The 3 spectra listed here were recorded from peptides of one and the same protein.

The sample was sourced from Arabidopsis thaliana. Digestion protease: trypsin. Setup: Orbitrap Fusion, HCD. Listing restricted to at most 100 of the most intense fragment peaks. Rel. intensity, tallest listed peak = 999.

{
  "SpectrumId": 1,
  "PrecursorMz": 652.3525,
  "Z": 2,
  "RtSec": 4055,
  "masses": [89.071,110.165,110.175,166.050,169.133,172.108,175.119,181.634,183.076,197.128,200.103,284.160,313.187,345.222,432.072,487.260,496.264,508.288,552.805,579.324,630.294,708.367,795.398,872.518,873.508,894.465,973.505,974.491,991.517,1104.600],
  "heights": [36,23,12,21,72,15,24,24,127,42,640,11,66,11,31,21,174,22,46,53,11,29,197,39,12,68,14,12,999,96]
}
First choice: AQIPVSEAYLGR
How sure: almost certain
What each peak is:
mz,ion
169.13,internal-PV-CO
172.11,a2
175.12,y1
183.08,b2-NH3
197.13,internal-PV
200.10,b2
284.16,internal-PVS
313.19,b3
345.22,y3
487.26,y9-H2O^2
496.26,y9^2
508.29,y4
552.81,y10^2
579.32,y5
708.37,y6
795.40,y7
894.47,y8
973.51,y9-H2O
974.49,y9-NH3
991.52,y9
1104.60,y10

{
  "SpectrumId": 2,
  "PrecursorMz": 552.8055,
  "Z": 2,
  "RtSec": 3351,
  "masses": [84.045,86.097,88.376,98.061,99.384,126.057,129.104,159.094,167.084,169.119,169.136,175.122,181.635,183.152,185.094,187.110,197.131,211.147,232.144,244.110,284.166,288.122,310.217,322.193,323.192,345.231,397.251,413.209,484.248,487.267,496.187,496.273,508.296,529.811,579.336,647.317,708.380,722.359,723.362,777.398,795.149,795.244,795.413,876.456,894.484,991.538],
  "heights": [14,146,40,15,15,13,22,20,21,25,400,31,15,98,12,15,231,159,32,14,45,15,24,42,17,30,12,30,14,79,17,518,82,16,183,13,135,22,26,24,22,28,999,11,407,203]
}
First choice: IPVSEAYLGR
How sure: almost certain
What each peak is:
mz,ion
84.05,Imm-E-H2O
86.10,Imm-L/I
169.14,internal-PV-CO
175.12,y1
183.15,a2
187.11,internal-VS
197.13,internal-PV
211.15,b2
232.14,y2
284.17,internal-PVS
288.12,internal-SEA
310.22,b3
345.23,y3
397.25,b4
413.21,internal-PVSE
484.25,internal-PVSEA
487.27,y9-H2O^2
496.27,y9^2
508.30,y4
579.34,y5
647.32,internal-PVSEAY
708.38,y6
777.40,y7-H2O
795.41,y7
894.48,y8
991.54,y9

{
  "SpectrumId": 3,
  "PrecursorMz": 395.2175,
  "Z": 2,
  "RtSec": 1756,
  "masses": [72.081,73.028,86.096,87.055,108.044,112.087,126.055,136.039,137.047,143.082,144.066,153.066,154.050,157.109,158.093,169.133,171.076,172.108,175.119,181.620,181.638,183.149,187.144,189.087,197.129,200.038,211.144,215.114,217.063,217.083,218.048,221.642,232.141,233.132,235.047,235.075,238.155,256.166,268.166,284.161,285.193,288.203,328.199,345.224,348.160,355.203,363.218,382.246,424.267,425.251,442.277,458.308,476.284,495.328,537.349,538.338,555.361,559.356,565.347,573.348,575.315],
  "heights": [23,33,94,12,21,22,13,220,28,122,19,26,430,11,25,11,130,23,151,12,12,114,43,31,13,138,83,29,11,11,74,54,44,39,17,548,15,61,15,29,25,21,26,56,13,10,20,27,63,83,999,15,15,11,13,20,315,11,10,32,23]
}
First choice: SM[+15.9949]IPIGR
How sure: almost certain
What each peak is:
mz,ion
86.10,Imm-L/I
112.09,Imm-R-NH3
157.11,y1-H2O
158.09,y1-NH3
171.08,b2-CH4SO
175.12,y1
183.15,internal-IP-CO
211.14,internal-IP
215.11,y2-NH3
217.06,b2-H2O
221.64,y4^2
232.14,y2
235.08,b2
268.17,internal-PIG
284.16,b3-CH4SO
328.20,y3-NH3
345.22,y3
348.16,b3
363.22,p-CH4SO^2
424.27,y4-H2O
425.25,y4-NH3
442.28,y4
538.34,y5-NH3
555.36,y5

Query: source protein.
ATP synthase subunit alpha, chloroplastic (atpA, P56757).

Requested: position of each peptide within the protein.
AQIPVSEAYLGR (96-107), IPVSEAYLGR (98-107), SMIPIGR (156-162).

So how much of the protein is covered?
Of the 507 residues in the protein, the peptides cover 19, or 4%.